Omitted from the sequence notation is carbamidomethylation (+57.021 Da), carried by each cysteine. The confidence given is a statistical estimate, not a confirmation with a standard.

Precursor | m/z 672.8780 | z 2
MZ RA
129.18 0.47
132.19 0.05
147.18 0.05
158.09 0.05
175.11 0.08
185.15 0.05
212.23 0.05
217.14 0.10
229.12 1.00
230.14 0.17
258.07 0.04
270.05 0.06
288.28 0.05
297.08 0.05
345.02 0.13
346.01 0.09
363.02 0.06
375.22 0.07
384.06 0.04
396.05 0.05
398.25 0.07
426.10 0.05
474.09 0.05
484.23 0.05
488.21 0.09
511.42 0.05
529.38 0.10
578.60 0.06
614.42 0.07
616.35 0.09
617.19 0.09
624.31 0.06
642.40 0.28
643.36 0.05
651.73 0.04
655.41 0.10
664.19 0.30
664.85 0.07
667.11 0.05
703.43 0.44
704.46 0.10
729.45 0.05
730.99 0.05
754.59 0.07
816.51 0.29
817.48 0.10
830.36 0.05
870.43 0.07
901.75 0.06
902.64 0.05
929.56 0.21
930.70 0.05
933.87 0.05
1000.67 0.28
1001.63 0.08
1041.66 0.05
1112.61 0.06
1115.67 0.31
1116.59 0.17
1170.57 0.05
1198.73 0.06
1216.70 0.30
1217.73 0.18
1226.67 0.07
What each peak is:
y6	703.43
y10	1115.67
y11	1216.70
p-H2O++	664.19
y7	816.51
y9	1000.67
b6	642.40
y8	929.56
y11 13C	1217.73
b2	230.14
y10 13C	1116.59
b3	345.02
y6 13C	704.46
b5	529.38
y7 13C	817.48
y4	488.21
y5	616.35
y9 13C	1001.63
y1	175.11
y3	375.22
a6	614.42
b4-H2O	398.25
b6-H2O	624.31
y11-H2O	1198.73
b6 13C	643.36
b11	1170.57
b7	729.45
b5-H2O	511.42
b2-H2O	212.23
y8 13C	930.70
b10	1041.66
y1-NH3	158.09
Ranking: {"KTDALLSQIAER": "99%"}
PTMs: none | Matched intensity: 58% | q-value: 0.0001 | Measured neutral mass: 1343.741 Da | Residues the ladder does not order: none

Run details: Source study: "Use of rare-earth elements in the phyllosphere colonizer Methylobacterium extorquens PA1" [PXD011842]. The analysed material came from Methylorubrum extorquens PA1. Experimental condition: strain: PA1; material: bacterial cells; setting: in planta (Arabidopsis thaliana phyllosphere). The digesting enzyme was trypsin. Tandem mass spectra were obtained on Orbitrap Fusion by means of HCD fragmentation. MS2 resolution: low (0.5 m/z tolerance).